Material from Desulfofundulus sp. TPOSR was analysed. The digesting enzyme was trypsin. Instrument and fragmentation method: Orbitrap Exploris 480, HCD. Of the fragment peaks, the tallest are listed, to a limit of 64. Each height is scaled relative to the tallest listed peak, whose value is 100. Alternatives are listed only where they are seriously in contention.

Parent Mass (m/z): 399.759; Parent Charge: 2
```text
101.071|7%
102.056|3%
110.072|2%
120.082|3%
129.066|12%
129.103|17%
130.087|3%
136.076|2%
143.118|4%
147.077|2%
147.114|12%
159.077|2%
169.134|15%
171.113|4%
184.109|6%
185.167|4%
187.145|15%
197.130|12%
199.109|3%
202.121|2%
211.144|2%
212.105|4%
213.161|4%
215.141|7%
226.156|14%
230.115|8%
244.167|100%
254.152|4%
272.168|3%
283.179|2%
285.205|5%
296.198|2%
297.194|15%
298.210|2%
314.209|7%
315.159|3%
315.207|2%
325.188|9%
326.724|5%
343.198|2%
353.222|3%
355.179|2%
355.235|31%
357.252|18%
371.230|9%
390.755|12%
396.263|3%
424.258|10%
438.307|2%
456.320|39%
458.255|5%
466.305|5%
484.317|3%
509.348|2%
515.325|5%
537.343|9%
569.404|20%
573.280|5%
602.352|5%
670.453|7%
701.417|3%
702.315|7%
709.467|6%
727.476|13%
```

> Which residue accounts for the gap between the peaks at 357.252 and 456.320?
Delta = 99.068; match: valine (V) (residue mass 99.068).

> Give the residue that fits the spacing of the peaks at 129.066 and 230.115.
The spacing comes out at 101.049. That corresponds to threonine (T), residue mass 101.048.

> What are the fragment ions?
147.11 = y1 +K, 244.17 = y2 +P, 357.25 = y3 +I, 456.32 = y4 +V, 569.40 = y5 +I, 285.21 = y5^2, 670.45 = y6 +T, 727.48 = y7 +G, 129.07 = b2 +AG, 230.12 = b3 +T, 343.20 = b4 +I, 129.10 = y1-H2O, 130.09 = y1-NH3, 226.16 = y2-H2O, 438.31 = y4-H2O, 326.72 = y6-H2O^2, 709.47 = y7-H2O, 355.24 = y7-H2O^2, 212.11 = b3-H2O, 325.19 = b4-H2O, 424.26 = b5-H2O, 537.34 = b6-H2O, 101.07 = a2, 202.12 = a3, 315.21 = a4, 390.76 = p-H2O^2, 159.08 = internal-GT, 185.17 = internal-IV-CO, 187.15 = internal-TI-CO, 197.13 = internal-TI-H2O, 211.14 = internal-IP, 213.16 = internal-IV, 215.14 = internal-TI, 296.20 = internal-TIV-H2O, 314.21 = internal-TIV, 371.23 = internal-GTIV

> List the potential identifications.
AGTIVIPK
Confidence: near certain